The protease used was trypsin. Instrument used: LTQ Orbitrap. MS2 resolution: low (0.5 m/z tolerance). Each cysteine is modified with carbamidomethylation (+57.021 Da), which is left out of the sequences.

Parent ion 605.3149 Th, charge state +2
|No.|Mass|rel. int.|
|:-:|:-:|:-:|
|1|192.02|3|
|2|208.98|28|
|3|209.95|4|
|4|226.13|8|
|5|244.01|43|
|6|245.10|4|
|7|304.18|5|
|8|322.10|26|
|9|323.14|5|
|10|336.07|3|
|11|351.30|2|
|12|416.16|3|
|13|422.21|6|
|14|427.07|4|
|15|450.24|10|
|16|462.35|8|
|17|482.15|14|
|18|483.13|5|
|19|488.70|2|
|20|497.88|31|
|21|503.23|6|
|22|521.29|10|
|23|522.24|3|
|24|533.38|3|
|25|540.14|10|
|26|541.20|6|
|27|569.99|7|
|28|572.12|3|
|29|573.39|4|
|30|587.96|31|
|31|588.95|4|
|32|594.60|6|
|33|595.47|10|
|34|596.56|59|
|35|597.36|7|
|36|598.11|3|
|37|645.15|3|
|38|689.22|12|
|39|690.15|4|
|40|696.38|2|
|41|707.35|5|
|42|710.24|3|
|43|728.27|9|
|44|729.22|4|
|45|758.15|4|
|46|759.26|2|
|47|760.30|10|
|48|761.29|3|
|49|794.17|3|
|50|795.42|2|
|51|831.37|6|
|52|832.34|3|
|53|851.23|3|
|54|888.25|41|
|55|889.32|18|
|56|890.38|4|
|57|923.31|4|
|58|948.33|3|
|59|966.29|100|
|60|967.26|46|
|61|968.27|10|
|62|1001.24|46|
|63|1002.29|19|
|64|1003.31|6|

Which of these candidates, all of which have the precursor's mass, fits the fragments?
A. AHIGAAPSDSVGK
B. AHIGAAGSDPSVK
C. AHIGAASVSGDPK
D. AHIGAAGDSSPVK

C, i.e. AHIGAASVSGDPK.

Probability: 99%
Interpreted peaks: 966.29 b11 | 596.56 precursor-H2O 2+ | 1001.24 y11 | 967.26 b11 isotope | 244.01 y2 | 888.25 y10 | 208.98 b2 | 322.10 b3 | 1002.29 y11 isotope | 889.32 y10 isotope | 689.22 y7 | 450.24 b5 | 521.29 b6 | 760.30 y8 | 226.13 y2-H2O | 422.21 a5 | 831.37 y9 | 707.35 b8 | 304.18 b3-H2O | 690.15 y7 isotope | 794.17 b9 | 851.23 b10 | 948.33 b11-H2O | 761.29 y8 isotope | 522.24 b6 isotope | 832.34 y9 isotope